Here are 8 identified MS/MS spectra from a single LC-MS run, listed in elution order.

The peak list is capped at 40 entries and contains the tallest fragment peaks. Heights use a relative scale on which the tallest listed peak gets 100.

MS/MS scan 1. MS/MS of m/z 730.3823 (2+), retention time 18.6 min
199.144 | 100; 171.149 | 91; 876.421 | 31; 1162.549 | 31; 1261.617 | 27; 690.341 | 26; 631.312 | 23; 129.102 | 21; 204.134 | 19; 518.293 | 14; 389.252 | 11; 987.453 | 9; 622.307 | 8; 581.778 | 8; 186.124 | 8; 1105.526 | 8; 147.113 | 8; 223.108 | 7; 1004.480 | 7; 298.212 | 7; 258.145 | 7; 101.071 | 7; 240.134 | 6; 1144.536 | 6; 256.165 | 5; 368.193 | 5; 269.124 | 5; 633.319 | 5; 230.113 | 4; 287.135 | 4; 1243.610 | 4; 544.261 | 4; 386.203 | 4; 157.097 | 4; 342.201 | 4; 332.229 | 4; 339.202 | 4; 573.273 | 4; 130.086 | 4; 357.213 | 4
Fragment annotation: 101.071 is imm. Q, 129.102 is y1-18, 130.086 is y1-17, 147.113 is y1, 157.097 is int VG, 171.149 is a2, 186.124 is y2-18, 199.144 is b2, 204.134 is y2, 230.113 is int TQ, 240.134 is int VGT-18, 256.165 is int VVG, 258.145 is int VGT, 269.124 is int GTQ-18, 287.135 is int GTQ, 298.212 is b3, 332.229 is y3, 357.213 is int VVGT, 386.203 is int VGTQ, 389.252 is y4, 518.293 is y5, 544.261 is y10-18(2+), 581.778 is y11(2+), 622.307 is y12-18(2+), 631.312 is y12(2+), 633.319 is y6, 690.341 is y7, 876.421 is y8, 987.453 is y9-17, 1004.480 is y9, 1105.526 is y10, 1144.536 is y11-18, 1162.549 is y11, 1243.610 is y12-18, 1261.617 is y12
Peptide: VVVGTQWGDEGKGK (confidence 0.99)
Chemical formula: C64H102N18O21 | Precursor error: +2.3 ppm | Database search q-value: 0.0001 | Protein match: Adenylosuccinate synthetase (purA, A3DK09) | Taxon: Acetivibrio thermocellus | Residues the ladder does not order: none

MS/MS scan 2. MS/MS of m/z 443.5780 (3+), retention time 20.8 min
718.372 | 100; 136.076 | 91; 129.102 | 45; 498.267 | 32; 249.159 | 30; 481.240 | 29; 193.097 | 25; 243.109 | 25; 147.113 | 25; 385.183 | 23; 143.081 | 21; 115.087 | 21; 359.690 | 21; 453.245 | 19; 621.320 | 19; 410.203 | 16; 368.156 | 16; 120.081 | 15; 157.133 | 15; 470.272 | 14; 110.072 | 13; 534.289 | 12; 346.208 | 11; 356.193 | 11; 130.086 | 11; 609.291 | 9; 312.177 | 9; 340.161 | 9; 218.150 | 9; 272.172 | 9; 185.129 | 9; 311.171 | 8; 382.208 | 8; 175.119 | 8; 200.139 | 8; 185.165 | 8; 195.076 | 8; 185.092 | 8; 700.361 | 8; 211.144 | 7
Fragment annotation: 115.087 is a2, 129.102 is y1-18, 130.086 is y1-17, 143.081 is b2, 147.113 is y1, 185.092 is int PS, 200.139 is y2-18, 211.144 is int IP, 218.150 is y2, 243.109 is int AGN, 346.208 is y4, 356.193 is int AGNI, 359.690 is y8(2+), 368.156 is b5-17, 385.183 is b5, 470.272 is a6, 481.240 is b6-17, 498.267 is b6, 534.289 is y6, 621.320 is y7, 700.361 is y8-18, 718.372 is y8
Peptide: AAAGNIIPSSTGAAK (confidence 0.99)
Chemical formula: C56H97N17O20 | Precursor error: +1.9 ppm | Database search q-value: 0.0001 | Protein match: Glyceraldehyde-3-phosphate dehydrogenase (Cthe_0137, A3DBP9) | Taxon: Acetivibrio thermocellus | Residues the ladder does not order: A3-N5, S10-T11, G12-A13

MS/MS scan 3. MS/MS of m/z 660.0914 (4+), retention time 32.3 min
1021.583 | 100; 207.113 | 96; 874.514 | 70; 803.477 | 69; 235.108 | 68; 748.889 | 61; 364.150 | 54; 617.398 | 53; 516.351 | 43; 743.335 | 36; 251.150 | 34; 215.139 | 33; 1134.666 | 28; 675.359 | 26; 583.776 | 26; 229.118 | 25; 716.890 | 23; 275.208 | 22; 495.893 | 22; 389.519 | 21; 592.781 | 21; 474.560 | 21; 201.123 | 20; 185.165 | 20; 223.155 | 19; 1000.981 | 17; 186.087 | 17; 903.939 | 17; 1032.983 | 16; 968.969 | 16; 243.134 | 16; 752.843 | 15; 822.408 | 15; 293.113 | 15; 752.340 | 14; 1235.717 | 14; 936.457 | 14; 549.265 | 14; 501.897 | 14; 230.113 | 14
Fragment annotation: 215.139 is int TI, 223.155 is a2, 230.113 is int TGA, 251.150 is b2, 275.208 is y2, 501.897 is b14(3+), 516.351 is y5, 549.265 is b10(2+), 583.776 is b11-18(2+), 592.781 is b11(2+), 617.398 is y6, 743.335 is b14-18(2+), 752.340 is b14(2+), 752.843 is b14(2+) 13C, 803.477 is y7, 874.514 is y8, 1021.583 is y9, 1134.666 is y10, 1235.717 is y11
Peptide: HLKGEETSTNSM[+15.9949]ATIFAWTGALKK (confidence 0.90)
Chemical formula: C116H185N31O37S | Precursor error: +3.7 ppm | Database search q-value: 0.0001 | Protein match: Isocitrate dehydrogenase [NADP] (Cthe_0285, A3DC45) | Taxon: Acetivibrio thermocellus | Residues the ladder does not order: H1-L2, K3-N10, M12-A13, G20-L22

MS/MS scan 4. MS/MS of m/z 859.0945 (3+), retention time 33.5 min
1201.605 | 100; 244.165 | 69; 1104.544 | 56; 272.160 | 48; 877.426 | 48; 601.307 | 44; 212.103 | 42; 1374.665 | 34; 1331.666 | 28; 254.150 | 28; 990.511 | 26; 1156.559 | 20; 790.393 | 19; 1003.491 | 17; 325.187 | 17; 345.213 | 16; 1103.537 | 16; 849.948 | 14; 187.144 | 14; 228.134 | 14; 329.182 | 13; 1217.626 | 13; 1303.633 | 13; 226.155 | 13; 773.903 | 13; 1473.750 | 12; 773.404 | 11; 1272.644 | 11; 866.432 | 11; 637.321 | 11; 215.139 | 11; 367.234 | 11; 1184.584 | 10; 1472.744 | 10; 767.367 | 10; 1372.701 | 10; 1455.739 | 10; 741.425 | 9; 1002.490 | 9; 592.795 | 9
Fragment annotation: 212.103 is int PN, 228.134 is int LN, 325.187 is int PNL, 329.182 is int LNT, 592.795 is y11-17(2+), 601.307 is y11(2+), 741.425 is b8, 790.393 is y7, 877.426 is y8, 990.511 is y9, 1104.544 is y10, 1156.559 is b13, 1184.584 is y11-17, 1201.605 is y11, 1272.644 is y12, 1303.633 is b14, 1374.665 is b15
Peptide: GKGLNTAVGDEGGFAPNLSSNEEALK (confidence 0.90)
Chemical formula: C109H175N31O41 | Precursor error: +2.1 ppm | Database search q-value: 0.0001 | Protein match: Enolase (eno, A0A1H3A0H0) | Taxon: Tepidimicrobium xylanilyticum | Residues the ladder does not order: G1-V8, G9-G13, S20-K26
Looks chimeric with: GITINITHVEYETPK (2+), giving 244.165 is y2, 272.160 is b3, 345.213 is y3, 637.321 is y5, 1002.490 is y8, 1103.537 is y9

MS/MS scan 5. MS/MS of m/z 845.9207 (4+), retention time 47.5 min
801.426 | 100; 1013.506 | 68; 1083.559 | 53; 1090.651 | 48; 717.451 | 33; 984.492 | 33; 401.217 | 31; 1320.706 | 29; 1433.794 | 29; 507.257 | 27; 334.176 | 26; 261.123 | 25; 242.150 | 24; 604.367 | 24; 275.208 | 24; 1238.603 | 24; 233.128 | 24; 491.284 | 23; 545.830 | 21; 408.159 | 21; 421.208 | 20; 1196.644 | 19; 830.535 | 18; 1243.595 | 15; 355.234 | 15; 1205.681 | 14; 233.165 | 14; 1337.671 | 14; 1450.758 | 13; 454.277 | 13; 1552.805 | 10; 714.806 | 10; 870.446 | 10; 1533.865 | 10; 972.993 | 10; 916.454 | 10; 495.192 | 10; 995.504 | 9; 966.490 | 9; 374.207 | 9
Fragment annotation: 275.208 is y2, 334.176 is b3, 374.207 is int PYI, 408.159 is int PYM[+15.9949], 421.208 is b4, 491.284 is y4, 495.192 is int SPYM[+15.9949], 545.830 is y9(2+), 604.367 is y5, 717.451 is y6, 830.535 is y7, 1090.651 is y9, 1205.681 is y10, 1320.706 is y11, 1433.794 is y12
Peptide: GYISPYM[+15.9949]VTDTEKM[+15.9949]EAVLDDPYILITDKK (confidence 0.90)
Chemical formula: C151H238N32O51S2 | Precursor error: +2.4 ppm | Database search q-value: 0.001 | Protein match: Chaperonin GroEL (groEL, F4LUM5) | Taxon: Tepidanaerobacter acetatoxydans | Residues the ladder does not order: G1-I3, P5-V17, P21-Y22, T26-D27
Looks chimeric with: IQLVGDDLFVTNTTR (2+), giving 242.150 is b2, 355.234 is b3, 1238.603 is y11, 1337.671 is y12, 1450.758 is y13

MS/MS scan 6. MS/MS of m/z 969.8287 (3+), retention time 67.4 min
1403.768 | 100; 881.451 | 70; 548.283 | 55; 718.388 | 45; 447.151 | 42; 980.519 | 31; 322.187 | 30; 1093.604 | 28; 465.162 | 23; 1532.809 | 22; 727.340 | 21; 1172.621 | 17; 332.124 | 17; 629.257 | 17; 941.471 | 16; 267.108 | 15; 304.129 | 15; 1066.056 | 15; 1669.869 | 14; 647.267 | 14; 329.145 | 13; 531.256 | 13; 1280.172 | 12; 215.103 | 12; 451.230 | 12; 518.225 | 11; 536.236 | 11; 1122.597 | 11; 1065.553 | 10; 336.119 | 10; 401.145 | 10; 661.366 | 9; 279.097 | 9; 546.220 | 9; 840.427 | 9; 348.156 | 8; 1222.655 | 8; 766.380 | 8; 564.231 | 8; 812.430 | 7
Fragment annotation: 215.103 is int DV, 267.108 is int HE, 279.097 is int YD, 322.187 is y2, 332.124 is b3-18, 336.119 is int GYD, 348.156 is int FEA, 447.151 is b4-18, 451.230 is y3, 465.162 is b4, 531.256 is y4-17, 536.236 is a5, 546.220 is b5-18, 548.283 is y4, 564.231 is b5, 647.267 is b6-18, 661.366 is y5, 718.388 is y6, 881.451 is y7, 980.519 is y8, 1065.553 is y19(2+), 1066.056 is y19(2+) 13C, 1093.604 is y9, 1172.621 is y21(2+), 1403.768 is y13, 1532.809 is y14, 1669.869 is y15
Peptide: EGYDVTIFEALHEPGGVLVYGIPEFR (confidence 0.99)
Chemical formula: C136H199N31O40 | Precursor error: +5.2 ppm | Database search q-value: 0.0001 | Protein match: Sulfide dehydrogenase (Flavoprotein) subunit SudA (SAMN05660923_01988, A0A1H3A538) | Taxon: Tepidimicrobium xylanilyticum | Residues the ladder does not order: E1-D4, T6-I7, F8-L11, P14-V17, F25-R26

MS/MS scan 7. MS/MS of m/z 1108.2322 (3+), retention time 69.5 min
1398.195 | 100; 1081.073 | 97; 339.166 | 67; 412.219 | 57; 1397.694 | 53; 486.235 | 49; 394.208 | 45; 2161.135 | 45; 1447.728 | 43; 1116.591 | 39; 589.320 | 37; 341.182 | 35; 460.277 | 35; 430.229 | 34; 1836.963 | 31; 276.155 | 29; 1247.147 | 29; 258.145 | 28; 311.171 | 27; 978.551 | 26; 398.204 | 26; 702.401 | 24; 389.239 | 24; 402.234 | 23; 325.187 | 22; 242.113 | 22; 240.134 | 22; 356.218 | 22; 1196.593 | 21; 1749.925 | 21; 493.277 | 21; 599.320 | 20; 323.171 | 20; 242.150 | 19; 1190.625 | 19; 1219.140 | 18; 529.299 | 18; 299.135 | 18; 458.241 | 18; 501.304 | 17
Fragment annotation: 240.134 is b3-18, 258.145 is b3, 276.155 is y2, 325.187 is int PNL, 341.182 is b4-18, 356.218 is int IIE, 389.239 is y3, 402.234 is a5, 412.219 is b5-18, 430.229 is b5, 460.277 is y4, 501.304 is a6, 529.299 is b6, 589.320 is y5, 702.401 is y6, 978.551 is y8, 1081.073 is y19(2+), 1116.591 is y20(2+), 1247.147 is y23(2+), 1397.694 is y26(2+), 1398.195 is y26(2+) 13C, 1749.925 is y15, 1836.963 is y16, 2161.135 is y19
Peptide: GLSTAVGDEGGFAPNLSSNEEAIKYIIEAIEK (confidence 0.90)
Chemical formula: C146H232N36O52 | Precursor error: +4.0 ppm | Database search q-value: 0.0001 | Protein match: Enolase (eno, F4LQU7) | Taxon: Tepidanaerobacter acetatoxydans | Residues the ladder does not order: G1-S3, T4-A5, G7-E9, G10-F12, P14-L16, S18-K24, Y25-I26, E31-K32

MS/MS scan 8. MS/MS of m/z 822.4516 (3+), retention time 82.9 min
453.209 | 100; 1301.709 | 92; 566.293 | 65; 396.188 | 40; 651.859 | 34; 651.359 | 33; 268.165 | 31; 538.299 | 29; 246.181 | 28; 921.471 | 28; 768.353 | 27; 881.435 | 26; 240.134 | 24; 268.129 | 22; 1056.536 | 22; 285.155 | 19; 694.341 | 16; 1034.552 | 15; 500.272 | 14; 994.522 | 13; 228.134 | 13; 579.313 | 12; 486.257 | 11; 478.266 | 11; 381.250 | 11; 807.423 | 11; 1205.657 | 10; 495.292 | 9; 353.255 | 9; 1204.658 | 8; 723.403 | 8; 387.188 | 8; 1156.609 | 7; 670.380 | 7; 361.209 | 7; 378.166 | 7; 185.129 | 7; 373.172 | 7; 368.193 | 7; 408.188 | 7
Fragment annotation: 185.129 is int IA, 228.134 is int VQ, 240.134 is a3, 246.181 is y2, 268.129 is b3, 268.165 is int AVP, 285.155 is int GVQ, 361.209 is y3, 368.193 is a4, 373.172 is int GISD, 381.250 is int IAVP, 396.188 is b4, 453.209 is b5, 495.292 is int PGLIN, 538.299 is a6, 566.293 is b6, 579.313 is y5, 651.359 is y12(2+), 651.859 is y12(2+) 13C, 694.341 is y6, 768.353 is b8, 807.423 is y7, 881.435 is b9, 921.471 is y8, 994.522 is b10, 1034.552 is y9, 1204.658 is y11, 1205.657 is y11 13C, 1301.709 is y12
Peptide: [-17.0265]-QGVQGISDLIAVPGLINLDFADVK (confidence 0.99)
Chemical formula: C112H181N27O35 | Precursor error: +4.7 ppm | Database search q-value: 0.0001 | Protein match: Cell division protein FtsZ (ftsZ, L7VUA2) | Taxon: Thermoclostridium stercorarium | Residues the ladder does not order: Q1-V3, S7-D8, A11-V12, G14-L15, F20-A21, V23-K24

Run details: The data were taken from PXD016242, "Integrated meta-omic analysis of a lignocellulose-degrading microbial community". Recorded for this sample: organism: SEM1b microbial consortium (Ruminiclostridium thermocellum, Coprothermobacter proteolyticus, Methanothermobacter thermautotrophicus and others); material: cells from culture; medium: spruce cellulose medium; time: 23 h. Proteins were cut into peptides with trypsin. The mass spectrometer used was Q Exactive, with HCD as the fragmentation method.